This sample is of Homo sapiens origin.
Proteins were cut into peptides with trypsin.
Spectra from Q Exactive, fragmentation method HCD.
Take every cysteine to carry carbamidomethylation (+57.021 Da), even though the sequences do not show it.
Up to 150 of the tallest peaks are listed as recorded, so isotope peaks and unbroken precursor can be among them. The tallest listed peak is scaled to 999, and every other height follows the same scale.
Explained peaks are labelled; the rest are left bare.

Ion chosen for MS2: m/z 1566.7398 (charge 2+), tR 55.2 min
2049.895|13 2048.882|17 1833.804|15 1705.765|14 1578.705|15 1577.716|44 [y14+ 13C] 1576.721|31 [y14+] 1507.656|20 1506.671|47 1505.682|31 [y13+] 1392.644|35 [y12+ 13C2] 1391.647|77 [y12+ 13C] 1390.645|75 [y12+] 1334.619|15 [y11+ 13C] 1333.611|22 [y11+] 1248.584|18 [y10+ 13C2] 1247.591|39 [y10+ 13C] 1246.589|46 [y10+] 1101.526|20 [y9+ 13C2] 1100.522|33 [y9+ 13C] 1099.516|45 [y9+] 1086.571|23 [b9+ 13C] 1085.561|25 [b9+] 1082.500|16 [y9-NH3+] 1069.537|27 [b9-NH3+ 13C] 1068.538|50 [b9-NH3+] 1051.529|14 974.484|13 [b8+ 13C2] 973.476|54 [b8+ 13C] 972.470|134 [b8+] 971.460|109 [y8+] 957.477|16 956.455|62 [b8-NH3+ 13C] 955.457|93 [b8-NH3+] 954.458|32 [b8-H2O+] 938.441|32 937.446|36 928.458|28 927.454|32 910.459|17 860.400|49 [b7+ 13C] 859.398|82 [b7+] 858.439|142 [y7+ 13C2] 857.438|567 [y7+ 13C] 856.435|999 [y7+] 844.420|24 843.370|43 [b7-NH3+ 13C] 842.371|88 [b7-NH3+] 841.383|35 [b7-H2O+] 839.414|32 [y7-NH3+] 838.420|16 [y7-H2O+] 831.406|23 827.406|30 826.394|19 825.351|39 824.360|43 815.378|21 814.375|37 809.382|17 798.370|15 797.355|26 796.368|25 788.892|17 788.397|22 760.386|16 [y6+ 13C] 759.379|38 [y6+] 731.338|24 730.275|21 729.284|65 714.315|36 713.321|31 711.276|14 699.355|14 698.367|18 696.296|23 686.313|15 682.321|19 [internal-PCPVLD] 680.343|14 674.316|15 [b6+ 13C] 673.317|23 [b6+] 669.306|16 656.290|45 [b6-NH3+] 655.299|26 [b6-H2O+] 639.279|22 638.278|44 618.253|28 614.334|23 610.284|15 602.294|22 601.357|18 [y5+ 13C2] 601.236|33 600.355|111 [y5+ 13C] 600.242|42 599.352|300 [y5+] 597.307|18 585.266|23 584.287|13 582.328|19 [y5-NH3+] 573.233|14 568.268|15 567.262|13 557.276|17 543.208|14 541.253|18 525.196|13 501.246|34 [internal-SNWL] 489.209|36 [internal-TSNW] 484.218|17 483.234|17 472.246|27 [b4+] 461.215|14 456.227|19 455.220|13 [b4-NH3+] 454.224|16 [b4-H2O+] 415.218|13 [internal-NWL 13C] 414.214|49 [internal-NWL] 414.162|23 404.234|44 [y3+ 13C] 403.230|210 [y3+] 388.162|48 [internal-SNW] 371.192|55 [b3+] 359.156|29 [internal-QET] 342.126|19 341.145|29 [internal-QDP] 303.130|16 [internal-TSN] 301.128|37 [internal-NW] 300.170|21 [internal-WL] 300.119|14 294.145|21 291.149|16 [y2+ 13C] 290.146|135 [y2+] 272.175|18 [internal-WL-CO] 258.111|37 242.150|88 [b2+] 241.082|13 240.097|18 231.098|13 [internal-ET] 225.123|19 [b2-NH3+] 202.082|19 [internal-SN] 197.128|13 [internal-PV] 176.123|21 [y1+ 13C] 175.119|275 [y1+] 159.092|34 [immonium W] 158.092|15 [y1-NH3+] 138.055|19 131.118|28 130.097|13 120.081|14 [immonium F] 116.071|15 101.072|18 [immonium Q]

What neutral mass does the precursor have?
In daltons, 3131.465, from (m/z − 1.00728) × 2.

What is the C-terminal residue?
Arginine, i.e. R.

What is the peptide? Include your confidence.
LQETSNWLLSQQQADGSFQDPCPVLDR
Conf.: firm, 99%